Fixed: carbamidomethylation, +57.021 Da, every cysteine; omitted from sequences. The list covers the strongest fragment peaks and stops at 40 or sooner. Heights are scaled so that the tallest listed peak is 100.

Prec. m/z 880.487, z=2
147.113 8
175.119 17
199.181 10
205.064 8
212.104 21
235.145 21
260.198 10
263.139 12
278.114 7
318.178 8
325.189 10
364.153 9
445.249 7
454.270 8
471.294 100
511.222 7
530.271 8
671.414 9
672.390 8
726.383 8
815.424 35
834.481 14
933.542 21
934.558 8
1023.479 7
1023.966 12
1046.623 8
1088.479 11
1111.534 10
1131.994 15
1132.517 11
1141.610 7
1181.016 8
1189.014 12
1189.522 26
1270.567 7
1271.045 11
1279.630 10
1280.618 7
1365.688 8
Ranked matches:
1. VSNQGDLIVYSIPNLK, 90%
Chemical formula: C79H130N20O25
Matched intensity: 34%
Neutral mass: 1758.959 Da
What each peak is: 147.113 = y1 | 260.198 = y2 | 325.189 = int. IPN | 454.270 = y4-NH3 | 471.294 = y4 | 671.414 = y6 | 834.481 = y7 | 933.542 = y8 | 1046.623 = y9

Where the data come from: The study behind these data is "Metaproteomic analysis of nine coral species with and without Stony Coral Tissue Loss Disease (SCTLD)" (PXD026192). The sample: organism: Colpophyllia natans; material: coral nubbin (tissue with skeleton). Proteolysis was carried out with trypsin. Instrument of acquisition: Orbitrap Fusion Lumos.